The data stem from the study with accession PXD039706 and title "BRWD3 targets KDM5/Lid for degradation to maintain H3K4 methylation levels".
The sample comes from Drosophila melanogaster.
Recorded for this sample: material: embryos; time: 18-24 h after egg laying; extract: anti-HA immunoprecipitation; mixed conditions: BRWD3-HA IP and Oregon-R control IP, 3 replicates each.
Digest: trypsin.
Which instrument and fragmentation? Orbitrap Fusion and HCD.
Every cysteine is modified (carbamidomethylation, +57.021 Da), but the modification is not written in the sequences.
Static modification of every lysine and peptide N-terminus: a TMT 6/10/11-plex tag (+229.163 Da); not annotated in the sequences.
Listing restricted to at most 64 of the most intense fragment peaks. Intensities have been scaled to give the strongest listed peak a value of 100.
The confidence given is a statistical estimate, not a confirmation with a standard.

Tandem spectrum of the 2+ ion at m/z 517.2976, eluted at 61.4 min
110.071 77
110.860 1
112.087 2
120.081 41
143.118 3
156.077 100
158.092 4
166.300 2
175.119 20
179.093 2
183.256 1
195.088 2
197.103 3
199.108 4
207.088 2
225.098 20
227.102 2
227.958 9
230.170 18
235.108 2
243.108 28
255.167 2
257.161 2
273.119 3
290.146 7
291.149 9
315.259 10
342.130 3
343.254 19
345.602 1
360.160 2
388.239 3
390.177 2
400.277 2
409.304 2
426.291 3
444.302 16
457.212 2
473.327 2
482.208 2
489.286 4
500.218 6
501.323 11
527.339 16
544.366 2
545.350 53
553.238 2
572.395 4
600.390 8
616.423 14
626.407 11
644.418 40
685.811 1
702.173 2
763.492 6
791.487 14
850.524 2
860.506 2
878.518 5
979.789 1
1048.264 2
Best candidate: ITTVFSH
ID confidence: very strong, 99%
Formula: C45[13C]4H77N10[15N]O13
Theoretical neutral mass: 1032.5807 Da
Bonds covered: 6 of 6
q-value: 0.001
Source protein: 40S ribosomal protein S27 (RpS27, Q9VBU9)
Assignments: 110.071 Imm-H | 120.081 Imm-F | 156.077 y1 | 225.098 y2-H2O | 230.170 tag ion | 235.108 int. FS | 243.108 y2 | 315.259 a1 | 343.254 b1 | 390.177 y3 | 426.291 b2-H2O | 444.302 b2 | 527.339 b3-H2O | 545.350 b3 | 616.423 a4 | 626.407 b4-H2O | 644.418 b4 | 763.492 a5 | 791.487 b5 | 850.524 a6 | 860.506 b6-H2O | 878.518 b6